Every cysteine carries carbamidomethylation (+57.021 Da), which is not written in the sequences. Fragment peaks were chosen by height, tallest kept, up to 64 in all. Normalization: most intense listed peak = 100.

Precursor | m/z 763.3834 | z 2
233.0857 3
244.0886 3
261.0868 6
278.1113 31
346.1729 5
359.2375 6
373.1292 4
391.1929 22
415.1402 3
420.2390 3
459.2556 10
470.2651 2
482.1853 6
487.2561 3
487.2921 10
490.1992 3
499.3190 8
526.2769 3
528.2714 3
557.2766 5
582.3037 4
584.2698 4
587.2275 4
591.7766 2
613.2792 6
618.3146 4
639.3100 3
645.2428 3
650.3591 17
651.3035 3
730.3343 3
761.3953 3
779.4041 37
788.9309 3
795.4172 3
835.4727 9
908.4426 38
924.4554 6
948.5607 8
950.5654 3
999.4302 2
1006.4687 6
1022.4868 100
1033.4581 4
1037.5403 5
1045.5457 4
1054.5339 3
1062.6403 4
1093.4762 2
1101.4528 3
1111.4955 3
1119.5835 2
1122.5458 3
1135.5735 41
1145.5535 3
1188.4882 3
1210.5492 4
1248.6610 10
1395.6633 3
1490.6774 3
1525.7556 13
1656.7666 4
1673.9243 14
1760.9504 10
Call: YNLLNEEYQALR (0.99)
PTMs: none; Calculated monoisotopic mass: 1524.7573 Da; Precursor mass error: -3.3 ppm; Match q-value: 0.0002; From protein: Coiled-coil domain-containing protein 136 (Ccdc136, Q3TVA9); Taxon: Mus musculus; Stretches of unproven order: Y1-N2, A10-R12
Identified fragments:
y3: 359.2375
y4: 487.2921
y5: 650.3591
y6: 779.4041
y7: 908.4426
y8: 1022.4868
y9: 1135.5735
y10: 1248.6610
b2: 278.1113
b3: 391.1929
b5: 618.3146
y4-NH3: 470.2651
y6-H2O: 761.3953
b2-NH3: 261.0868
b4-NH3: 487.2561
b6-NH3: 730.3343
p: 1525.7556

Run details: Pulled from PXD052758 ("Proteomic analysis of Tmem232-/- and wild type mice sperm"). The sample derives from Mus musculus. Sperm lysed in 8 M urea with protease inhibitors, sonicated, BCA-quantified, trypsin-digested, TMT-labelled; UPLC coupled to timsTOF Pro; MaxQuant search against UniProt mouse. Conditions of this sample: material: sperm from caudal epididymis; time: 8 weeks old; multiplexed genotypes: Tmem232 knockout and wild type. The digest was prepared with trypsin. Data acquired on timsTOF Pro. Note that fragments of known charge are reported as if singly charged.